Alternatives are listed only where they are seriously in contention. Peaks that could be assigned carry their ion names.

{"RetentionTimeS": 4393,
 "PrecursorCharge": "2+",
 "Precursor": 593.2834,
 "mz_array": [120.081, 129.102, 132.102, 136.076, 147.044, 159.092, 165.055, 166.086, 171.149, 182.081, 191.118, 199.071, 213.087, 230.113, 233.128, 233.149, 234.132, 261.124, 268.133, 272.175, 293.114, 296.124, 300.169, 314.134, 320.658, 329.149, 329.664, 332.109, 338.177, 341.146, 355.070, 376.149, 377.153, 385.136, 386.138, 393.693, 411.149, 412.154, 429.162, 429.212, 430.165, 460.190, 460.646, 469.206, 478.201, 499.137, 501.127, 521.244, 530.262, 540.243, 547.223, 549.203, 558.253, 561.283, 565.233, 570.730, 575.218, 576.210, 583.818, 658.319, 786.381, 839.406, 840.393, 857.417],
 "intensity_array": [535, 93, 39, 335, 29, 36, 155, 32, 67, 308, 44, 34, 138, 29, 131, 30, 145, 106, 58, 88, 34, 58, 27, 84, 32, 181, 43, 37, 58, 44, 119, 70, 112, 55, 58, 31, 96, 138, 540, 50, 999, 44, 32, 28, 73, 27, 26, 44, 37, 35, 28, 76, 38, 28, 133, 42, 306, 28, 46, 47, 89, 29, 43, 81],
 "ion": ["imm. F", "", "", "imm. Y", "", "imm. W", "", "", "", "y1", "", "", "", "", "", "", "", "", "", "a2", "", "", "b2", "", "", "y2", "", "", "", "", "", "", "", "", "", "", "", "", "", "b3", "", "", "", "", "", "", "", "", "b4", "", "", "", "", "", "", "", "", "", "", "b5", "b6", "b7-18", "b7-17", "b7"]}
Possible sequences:
#1 WIETQQAFY | 0.99
Elemental formula: C57H76N12O16
Monoisotopic mass: 1184.5502 Da
Mass error: +1.7 ppm
Bond coverage: 7 of 8
Stretches of unproven order: W1-I2

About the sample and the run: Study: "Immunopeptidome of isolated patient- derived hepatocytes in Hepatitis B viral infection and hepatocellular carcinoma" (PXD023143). Taxon: Homo sapiens. The sample: extract: HLA-I bound peptides (immunoprecipitation). Digestion protocol: none (no protease). Setup: Orbitrap Fusion Lumos, HCD.